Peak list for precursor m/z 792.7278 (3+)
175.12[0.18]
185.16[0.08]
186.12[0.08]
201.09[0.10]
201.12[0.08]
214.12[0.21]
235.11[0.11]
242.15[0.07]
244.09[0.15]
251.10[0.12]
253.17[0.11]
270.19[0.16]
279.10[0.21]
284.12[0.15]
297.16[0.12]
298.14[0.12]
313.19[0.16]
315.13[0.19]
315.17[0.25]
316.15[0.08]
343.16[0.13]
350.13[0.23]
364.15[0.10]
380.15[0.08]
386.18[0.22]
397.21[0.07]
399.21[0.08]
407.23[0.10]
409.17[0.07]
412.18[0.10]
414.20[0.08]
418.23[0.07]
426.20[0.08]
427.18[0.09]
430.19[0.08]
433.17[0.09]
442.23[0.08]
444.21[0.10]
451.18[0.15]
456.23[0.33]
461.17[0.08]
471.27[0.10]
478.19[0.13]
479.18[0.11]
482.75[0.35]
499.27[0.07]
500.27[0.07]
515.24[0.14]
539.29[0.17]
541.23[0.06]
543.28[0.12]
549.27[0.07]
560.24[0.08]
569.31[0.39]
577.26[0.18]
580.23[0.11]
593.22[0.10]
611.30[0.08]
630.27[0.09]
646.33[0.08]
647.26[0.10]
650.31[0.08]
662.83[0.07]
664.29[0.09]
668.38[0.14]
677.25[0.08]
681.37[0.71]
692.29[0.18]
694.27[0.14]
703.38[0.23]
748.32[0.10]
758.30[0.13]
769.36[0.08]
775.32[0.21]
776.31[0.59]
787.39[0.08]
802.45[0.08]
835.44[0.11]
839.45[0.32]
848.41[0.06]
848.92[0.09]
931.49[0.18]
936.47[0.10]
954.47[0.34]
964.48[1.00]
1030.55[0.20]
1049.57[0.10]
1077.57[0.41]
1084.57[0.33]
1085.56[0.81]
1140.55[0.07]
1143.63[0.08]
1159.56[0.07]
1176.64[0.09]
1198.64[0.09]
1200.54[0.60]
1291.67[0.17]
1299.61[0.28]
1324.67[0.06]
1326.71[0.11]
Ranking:
* LRPGAADPGEIVDMDGNVLGSHR, probability 0.99
Modifications: none
Share of listed intensity explained: 43%
Bond coverage: 14 of 22
Protein match: tRNA-specific 2-thiouridylase MnmA (mnmA, A1B9H0)
Residues: 239-261
Order not fixed by the main ion series: L1-R2, P3-D7, P8-G9, G16-N17, S21-H22
Labelled peaks: 175.12 is y1; 253.17 is b2-NH3; 270.19 is b2; 284.12 is internal ADP; 297.16 is internal PGAA; 397.21 is internal PGEI; 399.21 is y3; 412.18 is internal PGAAD; 418.23 is b9++; 456.23 is y4; 461.17 is internal VDMD; 482.75 is b10++; 539.29 is b11++; 569.31 is y5; 611.30 is internal PGEIVD; 646.33 is b13++; 650.31 is y12++; 668.38 is y6; 681.37 is b7; 835.44 is b9; 839.45 is y8; 848.41 is y16++; 848.92 is y16++ isotope; 936.47 is y9-H2O; 954.47 is y9; 964.48 is b10; 1049.57 is a11; 1077.57 is b11; 1176.64 is b12; 1200.54 is y11; 1291.67 is b13; 1299.61 is y12
Further peaks fit a co-eluting peptide: LAGAELVEVPAQPYK (2+, m/z 792.93): 242.15 is b3; 313.19 is b4; 407.23 is y3; 442.23 is b5; 802.45 is y7; 931.49 is y8; 1030.55 is y9; 1143.63 is y10

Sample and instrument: Material from Paracoccus denitrificans SD1 was analysed. The sample: material: cells. The digestion used trypsin. Fragmentation was carried out by HCD, with Orbitrap Exploris 480 as the instrument.